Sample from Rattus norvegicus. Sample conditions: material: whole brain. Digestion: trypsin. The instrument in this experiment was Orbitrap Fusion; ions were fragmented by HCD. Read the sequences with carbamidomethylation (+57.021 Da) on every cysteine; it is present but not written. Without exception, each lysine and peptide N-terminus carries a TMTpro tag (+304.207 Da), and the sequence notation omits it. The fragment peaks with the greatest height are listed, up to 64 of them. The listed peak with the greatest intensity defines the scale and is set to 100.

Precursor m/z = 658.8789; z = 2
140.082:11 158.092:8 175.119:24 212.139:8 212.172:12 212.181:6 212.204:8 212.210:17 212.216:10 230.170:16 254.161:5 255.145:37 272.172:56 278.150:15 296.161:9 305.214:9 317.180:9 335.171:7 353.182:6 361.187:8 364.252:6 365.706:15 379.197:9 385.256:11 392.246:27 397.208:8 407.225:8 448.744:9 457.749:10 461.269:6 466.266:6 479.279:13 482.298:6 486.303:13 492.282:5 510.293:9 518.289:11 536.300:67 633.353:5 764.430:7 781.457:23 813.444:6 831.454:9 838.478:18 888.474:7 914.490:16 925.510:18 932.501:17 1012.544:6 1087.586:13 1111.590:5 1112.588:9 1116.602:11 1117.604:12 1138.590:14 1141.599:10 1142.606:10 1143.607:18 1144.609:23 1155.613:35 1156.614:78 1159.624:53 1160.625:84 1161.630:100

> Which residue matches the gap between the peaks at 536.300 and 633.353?
The distance between the peaks is 97.053, which fits the residue mass of proline (P), 97.053.

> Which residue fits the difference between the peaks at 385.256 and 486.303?
The residue matching the gap of 101.047 is threonine (T), residue mass 101.048.

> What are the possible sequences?
SSGPPTTIPR - near certain

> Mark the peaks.
175.119 [y1], 272.172 [y2], 385.256 [y3], 486.303 [y4], 781.457 [y7], 838.478 [y8], 925.510 [y9], 392.246 [b1], 479.279 [b2], 536.300 [b3], 633.353 [b4], 831.454 [b6], 932.501 [b7], 158.092 [y1-17], 254.161 [y2-18], 255.145 [y2-17], 764.430 [y7-17], 461.269 [b2-18], 518.289 [b3-18], 813.444 [b6-18], 914.490 [b7-18], 364.252 [a1], 278.150 [internal-PPT-18], 296.161 [internal-PPT], 353.182 [internal-GPPT], 397.208 [internal-PPTT], 510.293 [internal-PPTTI], 305.214 [cleaved tag]

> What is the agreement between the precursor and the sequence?
m/z (calc) = 658.8783; error = +0.9 ppm.